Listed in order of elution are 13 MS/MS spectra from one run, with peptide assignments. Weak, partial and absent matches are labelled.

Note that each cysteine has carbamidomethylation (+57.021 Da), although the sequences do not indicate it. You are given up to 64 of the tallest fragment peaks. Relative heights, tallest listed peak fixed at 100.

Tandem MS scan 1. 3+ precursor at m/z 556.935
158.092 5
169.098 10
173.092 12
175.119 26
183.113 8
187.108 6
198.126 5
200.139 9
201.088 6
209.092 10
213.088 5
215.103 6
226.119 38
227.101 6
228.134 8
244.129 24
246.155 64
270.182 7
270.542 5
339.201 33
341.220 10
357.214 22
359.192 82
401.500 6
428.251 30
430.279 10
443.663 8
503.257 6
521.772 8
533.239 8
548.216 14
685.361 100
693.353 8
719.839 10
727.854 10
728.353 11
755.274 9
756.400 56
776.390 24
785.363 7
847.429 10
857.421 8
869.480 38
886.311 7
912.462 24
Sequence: VDGALDNHAEGTVSGAR
How sure: fairly high
Chemical formula: C67H109N23O27 | Calculated monoisotopic mass: 1667.7863 Da | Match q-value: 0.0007
Fragment ions: 158.092 is y1-NH3, 175.119 is y1, 187.108 is a2, 215.103 is b2, 244.129 is a3, 246.155 is y2, 727.854 is y15 2+, 728.353 is y15 2+ M+1, 776.390 is y8, 785.363 is y16 2+, 847.429 is y9
Probable second peptide in the scan: DKLAPLGGDAR, 2+, precursor 556.80. Ions: 357.214 is b3, 428.251 is b4, 685.361 is y7, 756.400 is y8, 869.480 is y9

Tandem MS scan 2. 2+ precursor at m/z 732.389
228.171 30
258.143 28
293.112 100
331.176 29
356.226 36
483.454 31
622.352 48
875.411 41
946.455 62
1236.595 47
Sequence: VKQEDLEALYQK
How sure: fairly high
Chemical formula: C65H106N16O22 | Calculated monoisotopic mass: 1462.7668 Da | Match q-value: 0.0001
Fragment ions: 228.171 is b2, 258.143 is y2-NH3, 356.226 is b3, 622.352 is y5, 1236.595 is y10

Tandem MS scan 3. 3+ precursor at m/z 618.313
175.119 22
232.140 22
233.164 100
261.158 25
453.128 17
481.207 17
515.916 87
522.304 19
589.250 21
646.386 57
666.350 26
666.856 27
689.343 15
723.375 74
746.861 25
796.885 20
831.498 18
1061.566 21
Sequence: FLTCGNVDDGKSTLIGR
How sure: fairly high
Chemical formula: C78H129N23O27S | Calculated monoisotopic mass: 1851.9149 Da | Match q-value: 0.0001
Fragment ions: 175.119 is y1, 232.140 is y2, 233.164 is a2, 261.158 is b2, 646.386 is y6, 666.350 is y13 2+, 666.856 is y13 2+ M+1, 796.885 is y15 2+, 831.498 is y8, 1061.566 is y10

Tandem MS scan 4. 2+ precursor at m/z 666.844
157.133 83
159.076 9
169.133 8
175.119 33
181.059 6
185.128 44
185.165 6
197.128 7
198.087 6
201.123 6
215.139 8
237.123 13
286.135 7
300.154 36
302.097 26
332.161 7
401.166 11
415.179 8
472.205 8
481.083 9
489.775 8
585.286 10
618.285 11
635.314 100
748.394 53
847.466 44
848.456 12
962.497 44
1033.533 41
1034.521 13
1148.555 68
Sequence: AIDADVLPYAER
How sure: high
Chemical formula: C59H93N15O20 | Calculated monoisotopic mass: 1331.6721 Da | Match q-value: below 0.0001
Fragment ions: 157.133 is a2, 175.119 is y1, 185.128 is b2, 300.154 is b3, 302.097 is DAD internal, 332.161 is PYA internal, 401.166 is DADV internal, 415.179 is IDAD internal, 585.286 is b6, 618.285 is y5-NH3, 635.314 is y5, 748.394 is y6, 847.466 is y7, 962.497 is y8, 1033.533 is y9, 1148.555 is y10

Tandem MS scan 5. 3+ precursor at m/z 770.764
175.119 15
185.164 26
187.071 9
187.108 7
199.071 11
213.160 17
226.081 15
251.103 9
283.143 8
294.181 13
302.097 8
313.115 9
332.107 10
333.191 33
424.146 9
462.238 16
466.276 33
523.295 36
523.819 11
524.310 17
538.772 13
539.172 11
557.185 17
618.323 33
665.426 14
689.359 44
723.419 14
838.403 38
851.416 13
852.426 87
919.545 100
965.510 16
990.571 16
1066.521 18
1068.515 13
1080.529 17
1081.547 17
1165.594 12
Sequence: LLNKPVPGGVAVVDLGEEGPPPR
How sure: fairly high
Chemical formula: C104H172N28O31 | Calculated monoisotopic mass: 2309.2743 Da | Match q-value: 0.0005
Fragment ions: 175.119 is y1, 294.181 is PVP internal, 466.276 is y4, 523.295 is y5, 523.819 is b11 2+, 665.426 is b6, 838.403 is y8, 1066.521 is y10, 1165.594 is y11

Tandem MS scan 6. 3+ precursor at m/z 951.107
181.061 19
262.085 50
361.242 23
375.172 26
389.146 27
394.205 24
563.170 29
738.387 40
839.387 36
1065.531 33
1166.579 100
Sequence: DGTCEVVQGDAENPNVTLIM[Oxidation]DSETLK
How sure: low
Fragment ions: 262.085 is TC internal, 361.242 is y3, 389.146 is CEV internal, 563.170 is b5, 839.387 is y7, 1065.531 is y9, 1166.579 is y10

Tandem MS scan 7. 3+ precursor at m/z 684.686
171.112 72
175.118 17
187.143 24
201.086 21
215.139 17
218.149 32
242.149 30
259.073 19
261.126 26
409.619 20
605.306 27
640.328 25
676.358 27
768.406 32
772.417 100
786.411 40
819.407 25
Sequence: GLAEM[Oxidation]LAAAGLEHPSQLEAK
How sure: fairly high
Chemical formula: C88H146N24O30S | Calculated monoisotopic mass: 2051.0357 Da | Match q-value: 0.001
Fragment ions: 171.112 is b2, 201.086 is AE internal, 218.149 is y2, 242.149 is b3, 261.126 is M[Oxidation]L internal, 640.328 is y12 2+, 772.417 is y7

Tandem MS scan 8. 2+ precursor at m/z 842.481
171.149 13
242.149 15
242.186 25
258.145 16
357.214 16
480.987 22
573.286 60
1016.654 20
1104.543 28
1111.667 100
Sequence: LKDTDPTILEAVLQK
How sure: low
Fragment ions: 242.149 is LQ internal, 242.186 is b2, 258.145 is y2-NH3, 357.214 is b3, 573.286 is b5, 1111.667 is y10

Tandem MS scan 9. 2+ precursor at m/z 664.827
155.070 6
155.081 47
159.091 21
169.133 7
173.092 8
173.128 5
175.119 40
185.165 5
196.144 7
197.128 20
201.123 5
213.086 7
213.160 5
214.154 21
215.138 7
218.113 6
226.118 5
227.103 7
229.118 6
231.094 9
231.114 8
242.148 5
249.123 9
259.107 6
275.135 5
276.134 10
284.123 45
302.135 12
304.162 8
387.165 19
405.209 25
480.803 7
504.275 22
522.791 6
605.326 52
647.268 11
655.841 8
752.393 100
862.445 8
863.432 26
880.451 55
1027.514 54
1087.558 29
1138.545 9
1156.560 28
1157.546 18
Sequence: ATEFQFTVTER
How sure: high
Chemical formula: C59H89N15O20 | Calculated monoisotopic mass: 1327.6408 Da | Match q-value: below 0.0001
Fragment ions: 155.081 is b2-H2O, 173.092 is b2, 173.128 is TV-CO internal, 175.119 is y1, 201.123 is TV internal, 231.114 is FT-H2O internal, 249.123 is FT internal, 276.134 is FQ internal, 284.123 is b3-H2O, 302.135 is b3, 304.162 is y2, 405.209 is y3, 504.275 is y4, 605.326 is y5, 752.393 is y6, 862.445 is y7-H2O, 863.432 is y7-NH3, 880.451 is y7, 1027.514 is y8, 1138.545 is y9-H2O, 1156.560 is y9

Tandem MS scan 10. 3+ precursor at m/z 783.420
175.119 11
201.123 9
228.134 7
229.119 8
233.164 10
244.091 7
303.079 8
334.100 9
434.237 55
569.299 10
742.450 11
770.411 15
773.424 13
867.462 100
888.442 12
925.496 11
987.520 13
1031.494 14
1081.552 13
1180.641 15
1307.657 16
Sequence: TTPASPTTGVQLLDVPPELAGQR
How sure: low
Fragment ions: 175.119 is y1, 201.123 is LD-CO internal, 228.134 is VQ internal, 229.119 is LD internal, 434.237 is y8 2+, 770.411 is y7, 867.462 is y8, 1081.552 is y10

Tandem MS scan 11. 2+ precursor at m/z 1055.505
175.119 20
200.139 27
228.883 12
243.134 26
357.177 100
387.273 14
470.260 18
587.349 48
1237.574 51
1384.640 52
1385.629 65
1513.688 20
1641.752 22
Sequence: IENIQQFSDDFADAEVIR
How sure: fairly high
Chemical formula: C92H140N24O33 | Calculated monoisotopic mass: 2109.0015 Da | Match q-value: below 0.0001
Fragment ions: 175.119 is y1, 243.134 is b2, 357.177 is b3, 387.273 is y3, 470.260 is b4, 587.349 is y5, 1237.574 is y11, 1384.640 is y12

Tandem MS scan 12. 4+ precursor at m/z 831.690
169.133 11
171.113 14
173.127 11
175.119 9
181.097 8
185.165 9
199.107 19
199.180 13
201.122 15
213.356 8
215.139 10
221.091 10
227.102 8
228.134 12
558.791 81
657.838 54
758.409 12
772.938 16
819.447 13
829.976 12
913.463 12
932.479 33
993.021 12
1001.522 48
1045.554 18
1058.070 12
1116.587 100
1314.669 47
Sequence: [Acetyl]-SELSPLTIVTACRLELALTPVPM[Oxidation]PVMPSSR
How sure: very low
Next best: [Acetyl]-SELSPLTIVTACRLELALTPVPMPVM[Oxidation]PSSR - very low
Fragment ions, taking the likeliest candidate: 175.119 is y1, 558.791 is y10 2+, 657.838 is y12 2+, 1314.669 is b12

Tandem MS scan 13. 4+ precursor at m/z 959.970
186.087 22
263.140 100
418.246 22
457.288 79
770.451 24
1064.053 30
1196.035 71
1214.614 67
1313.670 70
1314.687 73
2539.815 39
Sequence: GAGFLLNDEMDDFSAKPGVANAFGVVGSDANAIEPGKR
How sure: low
Fragment ions: 186.087 is b3, 457.288 is y4, 770.451 is y7, 1214.614 is y12, 1313.670 is y13

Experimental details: Derived from Pseudomonas aeruginosa PAO1. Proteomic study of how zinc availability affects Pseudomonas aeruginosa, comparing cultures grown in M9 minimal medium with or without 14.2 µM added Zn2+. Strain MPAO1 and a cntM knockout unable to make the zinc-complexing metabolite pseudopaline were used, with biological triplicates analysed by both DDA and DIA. Recorded for this sample: material: cells; medium: M9 minimal medium; time: 16 h (mid-log phase). The digest was prepared with trypsin. Recorded on Q Exactive.